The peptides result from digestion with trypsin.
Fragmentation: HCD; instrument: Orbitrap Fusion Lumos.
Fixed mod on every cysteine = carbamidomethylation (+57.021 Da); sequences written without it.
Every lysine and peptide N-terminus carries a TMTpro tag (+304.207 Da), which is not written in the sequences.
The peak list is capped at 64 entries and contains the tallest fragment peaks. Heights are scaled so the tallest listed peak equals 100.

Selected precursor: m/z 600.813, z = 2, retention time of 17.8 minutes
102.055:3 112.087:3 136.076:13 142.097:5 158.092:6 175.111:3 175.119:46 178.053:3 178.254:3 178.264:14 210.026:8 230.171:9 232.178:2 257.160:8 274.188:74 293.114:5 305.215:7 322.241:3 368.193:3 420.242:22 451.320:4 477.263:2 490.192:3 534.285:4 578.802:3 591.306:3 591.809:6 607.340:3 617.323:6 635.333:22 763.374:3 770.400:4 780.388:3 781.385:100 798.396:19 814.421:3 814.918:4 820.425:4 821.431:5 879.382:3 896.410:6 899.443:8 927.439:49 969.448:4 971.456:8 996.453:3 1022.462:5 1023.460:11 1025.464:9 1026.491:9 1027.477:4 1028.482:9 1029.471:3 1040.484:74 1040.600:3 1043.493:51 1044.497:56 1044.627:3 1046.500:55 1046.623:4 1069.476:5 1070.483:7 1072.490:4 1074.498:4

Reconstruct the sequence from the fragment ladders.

In neutral form, the 2+ precursor at m/z 600.813 has a mass of 1199.611 Da.

Series: y; read from: C-terminus; start: water plus a proton (19.018):
y1 175.119: +156.101 = R
y2 274.188: +99.069 = V
y ion 781.385: +507.197 = an open gap
Last y -> MH+ (whole peptide): 419.23 = D with the terminal +304.21

b ladder (N-terminus first), start = proton (1.007):
b1 420.242: +419.235 = D with the terminal +304.21
b2 477.263: +57.021 = G
b3 534.285: +57.022 = G
b4 635.333: +101.048 = T
b5 798.396: +163.063 = Y
b6 927.439: +129.043 = E
Step from the final b ion to the whole peptide (MH+ - H2O): 255.17 = a gap that fits R + V (order open)

With a calculated mass of 1199.611 Da, DGGTYEVR is the matched peptide.

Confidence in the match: firm
Fragment annotation:
y1: 175.119
y2: 274.188
y7: 781.385
b1: 420.242
b2: 477.263
b3: 534.285
b4: 635.333
b5: 798.396
b6: 927.439
y1-17: 158.092
y2-17: 257.160
y7-18: 763.374
b4-18: 617.323
b5-18: 780.388
a4: 607.340
a5: 770.400
a6: 899.443
p-18^2: 591.809
int(YE): 293.114
E immonium: 102.055
R-17 immonium: 112.087
Y immonium: 136.076
tag ion: 305.215